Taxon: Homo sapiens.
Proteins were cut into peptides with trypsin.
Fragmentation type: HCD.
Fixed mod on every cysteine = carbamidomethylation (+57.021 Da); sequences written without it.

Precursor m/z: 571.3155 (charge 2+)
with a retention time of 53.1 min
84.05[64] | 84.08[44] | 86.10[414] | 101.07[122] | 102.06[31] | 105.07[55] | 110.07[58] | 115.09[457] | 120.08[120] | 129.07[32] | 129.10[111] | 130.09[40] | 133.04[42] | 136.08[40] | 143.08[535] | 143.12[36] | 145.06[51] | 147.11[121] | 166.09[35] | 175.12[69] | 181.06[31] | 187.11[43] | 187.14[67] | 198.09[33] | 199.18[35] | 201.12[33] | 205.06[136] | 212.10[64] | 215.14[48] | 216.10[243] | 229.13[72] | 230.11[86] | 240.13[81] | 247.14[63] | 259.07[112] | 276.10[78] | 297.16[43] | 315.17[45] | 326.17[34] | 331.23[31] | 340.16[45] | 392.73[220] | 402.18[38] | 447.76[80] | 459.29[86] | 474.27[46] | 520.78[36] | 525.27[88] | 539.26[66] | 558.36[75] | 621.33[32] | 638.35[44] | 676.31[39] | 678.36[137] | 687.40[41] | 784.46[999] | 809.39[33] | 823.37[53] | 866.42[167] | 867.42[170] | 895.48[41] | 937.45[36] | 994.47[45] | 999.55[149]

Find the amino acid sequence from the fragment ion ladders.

Neutral mass 1140.616 Da (precursor m/z 571.3155, 2+).

We read the y series from the C-terminus, starting from water plus a proton (19.018):
y1 147.11: +128.09 = K
y3 331.23: +184.12 = possibly A + L/I
y? 459.29: +128.06 = possibly Q, or A + G
y? 558.36: +99.07 = V
y? 687.40: +129.04 = E
y? 784.46: +97.06 = P
y? 999.55: +215.09 = possibly N + T, or Q + S
From the last y ion up to MH+: 142.07 = perhaps A + A

b ladder from the N-terminus, baseline proton = 1.007:
b? 143.08: +142.07 = perhaps A + A
b? 230.11: +87.03 = S

b 230.11 plus y 784.46 differs from the neutral mass plus two protons by 128.06 = Q

Putting the steps together: (142.07 Da)SQPEV(128.06 Da)(184.12 Da)K. This is not a full sequence.

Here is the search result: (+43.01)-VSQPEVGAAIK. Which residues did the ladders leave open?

142.07 = (+43.01)-V (calculated 142.074)
128.06 = GA (calculated 128.059)
184.12 = AI (calculated 184.121)
Whole peptide: calculated 1140.614 Da, measured 1140.616.

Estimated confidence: firm
Ion assignments: [(84.05, "Imm-E-H2O"), (84.08, "Imm-K-NH3"), (86.10, "Imm-L/I"), (101.07, "Imm-Q"), (102.06, "Imm-E"), (115.09, "a1"), (129.07, "internal GA"), (129.10, "y1-H2O"), (130.09, "y1-NH3"), (143.08, "b1"), (147.11, "y1"), (198.09, "internal SQ-H2O"), (212.10, "b2-H2O"), (216.10, "internal SQ"), (230.11, "b2"), (326.17, "internal PEV"), (331.23, "y3"), (340.16, "b3-H2O"), (392.73, "y8++"), (447.76, "y9-H2O++"), (459.29, "y5"), (525.27, "internal PEVGAA"), (558.36, "y6"), (687.40, "y7"), (784.46, "y8"), (999.55, "y10")]